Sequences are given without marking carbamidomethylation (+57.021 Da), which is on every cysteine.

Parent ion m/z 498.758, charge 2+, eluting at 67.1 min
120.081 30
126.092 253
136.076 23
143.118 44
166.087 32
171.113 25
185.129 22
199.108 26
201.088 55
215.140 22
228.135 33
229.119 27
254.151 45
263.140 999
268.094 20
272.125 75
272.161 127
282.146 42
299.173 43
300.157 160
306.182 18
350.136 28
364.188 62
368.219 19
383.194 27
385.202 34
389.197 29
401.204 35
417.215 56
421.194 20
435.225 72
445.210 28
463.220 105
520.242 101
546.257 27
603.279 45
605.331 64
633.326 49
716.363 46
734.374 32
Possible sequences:
1. K[Acetyl]EYGITPF (confidence 0.98)
Mods: acetylation on K1
Molecular formula: C48H69N9O14
Calculated mass: 995.4964 Da
Cleavages seen: 6 of 7
From protein: Multifunctional protein URA2 (URA2, P07259)
Location: 939-946
Protein's organism: Saccharomyces cerevisiae
Residues whose order the peaks leave open: K1-E2
What each peak is: 263.140 = y2 | 126.092 = Imm-K(ac)-17 | 300.157 = b2 | 272.161 = a2 | 463.220 = b3 | 520.242 = b4 | 435.225 = a3 | 605.331 = a5 | 364.188 = y3 | 633.326 = b5 | 716.363 = b6-18 | 143.118 = a1 | 282.146 = b2-18 | 734.374 = b6 | 166.087 = y1 | 120.081 = Imm-F | 445.210 = b3-18 | 350.136 = internal EYG | 199.108 = internal TP | 171.113 = internal GI | 136.076 = Imm-Y | 215.140 = internal IT

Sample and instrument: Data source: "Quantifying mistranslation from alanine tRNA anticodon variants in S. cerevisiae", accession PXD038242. Organism: Saccharomyces cerevisiae. Sample conditions: material: cells; medium: medium lacking leucine and uracil. Digestion of the proteins employed trypsin. Note that the data were acquired on Orbitrap Eclipse with HCD fragmentation.